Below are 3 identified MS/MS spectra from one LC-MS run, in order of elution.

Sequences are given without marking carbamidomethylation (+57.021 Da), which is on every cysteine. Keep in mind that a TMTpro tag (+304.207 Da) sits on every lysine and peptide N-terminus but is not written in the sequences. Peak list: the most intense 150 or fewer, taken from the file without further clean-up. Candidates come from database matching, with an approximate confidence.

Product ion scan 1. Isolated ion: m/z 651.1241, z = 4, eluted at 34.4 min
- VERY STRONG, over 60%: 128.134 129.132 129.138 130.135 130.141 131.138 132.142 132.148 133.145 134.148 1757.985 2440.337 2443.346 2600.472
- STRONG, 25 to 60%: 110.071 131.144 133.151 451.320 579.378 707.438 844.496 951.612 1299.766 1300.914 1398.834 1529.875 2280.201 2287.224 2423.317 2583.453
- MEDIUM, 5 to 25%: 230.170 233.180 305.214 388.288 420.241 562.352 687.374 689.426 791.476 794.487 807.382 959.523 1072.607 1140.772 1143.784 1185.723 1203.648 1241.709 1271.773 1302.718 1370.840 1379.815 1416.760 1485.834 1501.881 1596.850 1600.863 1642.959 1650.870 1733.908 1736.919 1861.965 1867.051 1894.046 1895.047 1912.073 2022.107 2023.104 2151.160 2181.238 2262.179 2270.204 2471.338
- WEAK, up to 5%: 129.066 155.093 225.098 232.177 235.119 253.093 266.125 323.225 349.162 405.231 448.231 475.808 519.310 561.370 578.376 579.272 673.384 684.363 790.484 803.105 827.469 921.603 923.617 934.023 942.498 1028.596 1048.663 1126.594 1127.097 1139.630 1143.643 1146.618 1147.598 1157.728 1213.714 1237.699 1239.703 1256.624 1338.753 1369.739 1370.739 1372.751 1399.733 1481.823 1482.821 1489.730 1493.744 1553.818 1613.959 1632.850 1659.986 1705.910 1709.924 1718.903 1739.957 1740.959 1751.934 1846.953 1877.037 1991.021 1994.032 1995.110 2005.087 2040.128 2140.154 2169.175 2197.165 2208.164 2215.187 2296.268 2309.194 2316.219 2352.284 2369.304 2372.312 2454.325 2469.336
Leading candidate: DVKPHNVMIDHQQK [0.99]
Peak labels: 451.32 (y1) | 579.38 (y2) | 707.44 (y3) | 844.50 (y4) | 959.52 (y5) | 1072.61 (y6) | 1203.65 (y7) | 1302.72 (y8) | 1416.76 (y9) | 1553.82 (y10) | 1650.87 (y11) | 420.24 (b1) | 519.31 (b2) | 951.61 (b3) | 1048.66 (b4) | 1185.72 (b5) | 1299.77 (b6) | 1398.83 (b7) | 1529.88 (b8) | 1642.96 (b9) | 1757.99 (b10) | 2151.16 (b13) | 561.37 (y2-H2O) | 562.35 (y2-NH3) | 689.43 (y3-H2O) | 827.47 (y4-NH3) | 942.50 (y5-NH3) | 1399.73 (y9-NH3) | 1632.85 (y11-H2O) | 1740.96 (b10-NH3) | 1877.04 (b11-H2O) | 2005.09 (b12-H2O) | 923.62 (a3) | 1157.73 (a5) | 1271.77 (a6) | 1370.84 (a7) | 1501.88 (a8) | 225.10 (internal-DH-CO) | 235.12 (internal-PH) | 253.09 (internal-DH) | 266.13 (internal-HQ) | 349.16 (internal-PHN) | 448.23 (internal-PHNV) | 579.27 (internal-PHNVM) | 110.07 (Imm-H) | 305.21 (intact tag) | 128.13 (reporter ion) | 129.13 (reporter ion) | 129.14 (reporter ion) | 130.14 (reporter ion) | 130.14 (reporter ion) | 131.14 (reporter ion) | 131.14 (reporter ion) | 132.14 (reporter ion) | 132.15 (reporter ion) | 133.15 (reporter ion) | 133.15 (reporter ion) | 134.15 (reporter ion)

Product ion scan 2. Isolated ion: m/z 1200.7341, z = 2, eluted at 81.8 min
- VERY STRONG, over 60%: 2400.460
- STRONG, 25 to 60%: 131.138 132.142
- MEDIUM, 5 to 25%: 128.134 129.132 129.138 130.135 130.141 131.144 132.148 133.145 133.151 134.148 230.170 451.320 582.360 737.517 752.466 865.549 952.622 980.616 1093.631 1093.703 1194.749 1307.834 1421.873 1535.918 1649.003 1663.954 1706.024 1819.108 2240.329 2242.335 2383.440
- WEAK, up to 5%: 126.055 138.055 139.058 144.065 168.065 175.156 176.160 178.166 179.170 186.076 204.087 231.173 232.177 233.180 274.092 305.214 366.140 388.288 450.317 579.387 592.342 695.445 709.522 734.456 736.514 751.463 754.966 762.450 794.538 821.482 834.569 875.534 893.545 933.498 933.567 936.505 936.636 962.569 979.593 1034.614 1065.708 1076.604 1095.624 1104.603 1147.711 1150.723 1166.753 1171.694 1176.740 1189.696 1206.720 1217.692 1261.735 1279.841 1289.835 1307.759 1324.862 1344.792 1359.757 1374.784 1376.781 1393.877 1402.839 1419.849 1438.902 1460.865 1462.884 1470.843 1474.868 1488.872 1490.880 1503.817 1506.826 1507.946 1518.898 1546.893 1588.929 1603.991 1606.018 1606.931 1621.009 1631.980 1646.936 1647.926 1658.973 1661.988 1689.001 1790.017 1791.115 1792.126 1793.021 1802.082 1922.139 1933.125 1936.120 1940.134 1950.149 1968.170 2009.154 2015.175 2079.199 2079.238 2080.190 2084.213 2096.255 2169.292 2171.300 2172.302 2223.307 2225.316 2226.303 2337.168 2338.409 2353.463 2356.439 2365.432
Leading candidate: KGWLTINNIGIMK [0.99]
Peak labels: 451.32 (y1) | 582.36 (y2) | 695.45 (y3) | 752.47 (y4) | 865.55 (y5) | 979.59 (y6) | 1093.63 (y7) | 1206.72 (y8) | 1307.76 (y9) | 1606.93 (y11) | 1663.95 (y12) | 737.52 (b1) | 794.54 (b2) | 980.62 (b3) | 1093.70 (b4) | 1194.75 (b5) | 1307.83 (b6) | 1421.87 (b7) | 1535.92 (b8) | 1649.00 (b9) | 1706.02 (b10) | 1819.11 (b11) | 1950.15 (b12) | 734.46 (y4-H2O) | 962.57 (y6-NH3) | 1076.60 (y7-NH3) | 1189.70 (y8-NH3) | 1402.84 (y10-H2O) | 1588.93 (y11-H2O) | 1646.94 (y12-NH3) | 1176.74 (b5-H2O) | 1518.90 (b8-NH3) | 1631.98 (b9-NH3) | 1689.00 (b10-NH3) | 1802.08 (b11-NH3) | 1933.13 (b12-NH3) | 709.52 (a1) | 952.62 (a3) | 1065.71 (a4) | 1166.75 (a5) | 1279.84 (a6) | 1393.88 (a7) | 1621.01 (a9) | 1791.12 (a11) | 2400.46 (precursor) | 305.21 (intact tag) | 128.13 (reporter ion) | 129.13 (reporter ion) | 129.14 (reporter ion) | 130.14 (reporter ion) | 130.14 (reporter ion) | 131.14 (reporter ion) | 131.14 (reporter ion) | 132.14 (reporter ion) | 132.15 (reporter ion) | 133.15 (reporter ion) | 133.15 (reporter ion) | 134.15 (reporter ion) | 1647.93 (y12-NH3 iso1) | 1792.13 (a11 iso1)

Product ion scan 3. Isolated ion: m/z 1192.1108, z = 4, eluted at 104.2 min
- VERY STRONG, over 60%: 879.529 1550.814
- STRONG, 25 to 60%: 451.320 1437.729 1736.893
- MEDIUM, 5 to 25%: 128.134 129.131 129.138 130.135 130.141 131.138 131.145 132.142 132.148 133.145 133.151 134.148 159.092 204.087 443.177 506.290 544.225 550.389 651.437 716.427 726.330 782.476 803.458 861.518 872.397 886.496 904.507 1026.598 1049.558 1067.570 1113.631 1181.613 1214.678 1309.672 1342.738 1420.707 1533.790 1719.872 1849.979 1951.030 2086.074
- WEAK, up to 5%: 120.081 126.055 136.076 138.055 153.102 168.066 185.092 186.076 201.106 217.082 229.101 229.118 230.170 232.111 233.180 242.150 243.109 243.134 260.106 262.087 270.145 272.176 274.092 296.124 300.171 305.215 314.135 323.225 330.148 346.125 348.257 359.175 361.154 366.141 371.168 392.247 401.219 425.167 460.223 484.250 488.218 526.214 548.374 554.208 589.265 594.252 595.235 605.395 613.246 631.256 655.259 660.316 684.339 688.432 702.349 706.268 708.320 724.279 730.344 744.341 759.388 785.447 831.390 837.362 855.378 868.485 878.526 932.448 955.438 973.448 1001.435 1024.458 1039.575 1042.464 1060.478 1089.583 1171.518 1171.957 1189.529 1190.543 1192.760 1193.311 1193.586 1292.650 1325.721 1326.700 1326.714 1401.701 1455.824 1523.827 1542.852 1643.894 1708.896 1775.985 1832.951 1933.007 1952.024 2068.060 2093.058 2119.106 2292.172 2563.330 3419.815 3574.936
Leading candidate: SNPLSTYNQQLWLTCVVELEPSEETSIQTSFPMTVK [0.99]
Peak labels: 451.32 (y1) | 550.39 (y2) | 651.44 (y3) | 782.48 (y4) | 879.53 (y5) | 1026.60 (y6) | 1113.63 (y7) | 1214.68 (y8) | 1342.74 (y9) | 1455.82 (y10) | 1542.85 (y11) | 1643.89 (y12) | 2086.07 (y16) | 392.25 (b1) | 506.29 (b2) | 716.43 (b4) | 803.46 (b5) | 904.51 (b6) | 1067.57 (b7) | 1181.61 (b8) | 1309.67 (b9) | 1437.73 (b10) | 1550.81 (b11) | 1736.89 (b12) | 1849.98 (b13) | 1951.03 (b14) | 861.52 (y5-H2O) | 1325.72 (y9-NH3) | 2068.06 (y16-H2O) | 785.45 (b5-H2O) | 886.50 (b6-H2O) | 1049.56 (b7-H2O) | 1292.65 (b9-NH3) | 1420.71 (b10-NH3) | 1533.79 (b11-NH3) | 1719.87 (b12-NH3) | 1832.95 (b13-NH3) | 1933.01 (b14-H2O) | 2093.06 (b15-H2O) | 2292.17 (b17-NH3) | 688.43 (a4) | 1039.58 (a7) | 1708.90 (a12) | 185.09 (internal-PS) | 201.11 (internal-PM-CO) | 217.08 (internal-SE) | 229.10 (internal-PM) | 229.12 (internal-VE) | 232.11 (internal-CV-CO) | 242.15 (internal-QL) | 243.11 (internal-NQ) | 243.13 (internal-EL) | 260.11 (internal-CV) | 262.09 (internal-TC) | 272.18 (internal-LW-CO) | 296.12 (internal-EPS-H2O) | 300.17 (internal-LW) | 314.14 (internal-EPS) | 330.15 (internal-PMT) | 346.13 (internal-SEE) | 359.18 (internal-CVV) | 361.15 (internal-TCV) | 371.17 (internal-NQQ) | 401.22 (internal-WLT) | 443.18 (internal-EPSE) | 460.22 (internal-TCVV) | 484.25 (internal-NQQL) | 488.22 (internal-CVVE) | 544.23 (internal-PSEET) | 631.26 (internal-PSEETS) | 120.08 (Imm-F) | 136.08 (Imm-Y) | 159.09 (Imm-W) | 305.22 (intact tag) | 128.13 (reporter ion) | 129.13 (reporter ion) | 129.14 (reporter ion) | 130.14 (reporter ion) | 130.14 (reporter ion) | 131.14 (reporter ion) | 131.15 (reporter ion) | 132.14 (reporter ion) | 132.15 (reporter ion) | 133.15 (reporter ion) | 133.15 (reporter ion) | 134.15 (reporter ion) | 1326.71 (y9-NH3 iso1) | 1952.02 (b14 iso1)

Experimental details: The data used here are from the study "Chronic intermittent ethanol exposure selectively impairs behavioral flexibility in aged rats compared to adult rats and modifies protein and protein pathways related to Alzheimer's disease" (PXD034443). Organism of origin: Rattus norvegicus. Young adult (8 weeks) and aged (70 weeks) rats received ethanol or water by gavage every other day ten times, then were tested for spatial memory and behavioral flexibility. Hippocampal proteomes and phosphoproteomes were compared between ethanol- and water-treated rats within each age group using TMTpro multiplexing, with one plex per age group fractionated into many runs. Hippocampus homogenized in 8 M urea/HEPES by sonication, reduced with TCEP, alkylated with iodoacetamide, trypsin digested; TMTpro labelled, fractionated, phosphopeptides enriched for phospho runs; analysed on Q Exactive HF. The sample: material: hippocampus; time: aged (70 weeks old at start); tmt mix: ethanol gavage and water gavage rats; fraction: 6. The sample was digested using trypsin. The measurements were made on Q Exactive HF.